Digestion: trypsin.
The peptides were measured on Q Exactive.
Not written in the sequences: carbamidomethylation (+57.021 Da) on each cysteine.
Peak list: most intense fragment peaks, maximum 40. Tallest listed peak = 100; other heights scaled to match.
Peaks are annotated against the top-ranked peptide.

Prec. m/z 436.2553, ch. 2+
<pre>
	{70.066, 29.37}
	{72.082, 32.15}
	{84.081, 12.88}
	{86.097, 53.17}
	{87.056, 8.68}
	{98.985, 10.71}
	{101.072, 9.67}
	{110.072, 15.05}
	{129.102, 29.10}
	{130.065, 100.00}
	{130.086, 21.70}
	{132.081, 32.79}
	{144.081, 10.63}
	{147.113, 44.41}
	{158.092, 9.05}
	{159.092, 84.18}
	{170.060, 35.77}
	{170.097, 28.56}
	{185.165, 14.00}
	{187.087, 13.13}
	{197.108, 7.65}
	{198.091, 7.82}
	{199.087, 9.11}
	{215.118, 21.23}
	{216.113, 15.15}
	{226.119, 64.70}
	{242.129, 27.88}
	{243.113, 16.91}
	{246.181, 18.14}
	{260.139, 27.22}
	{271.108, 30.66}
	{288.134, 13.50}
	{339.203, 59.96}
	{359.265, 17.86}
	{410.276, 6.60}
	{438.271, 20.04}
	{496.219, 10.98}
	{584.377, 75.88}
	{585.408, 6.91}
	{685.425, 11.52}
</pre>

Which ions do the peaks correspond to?
y1 147.113 | y2 246.181 | y3 359.265 | y5 584.377 | y6 685.425 | b2 288.134 | y1-H2O 129.102 | y1-NH3 130.086 | b4-NH3 496.219 | a2 260.139 | internal PQ 226.119 | internal PQI 339.203 | internal PQIV 438.271 | imm P 70.066 | imm V 72.082 | imm K-NH3 84.081 | imm L/I 86.097 | imm Q 101.072 | imm W 159.092

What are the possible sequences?
WTPQIVK
Assignment confidence: 0.99

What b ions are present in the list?
b2.

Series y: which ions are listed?
y1, y2, y3, y5 and y6.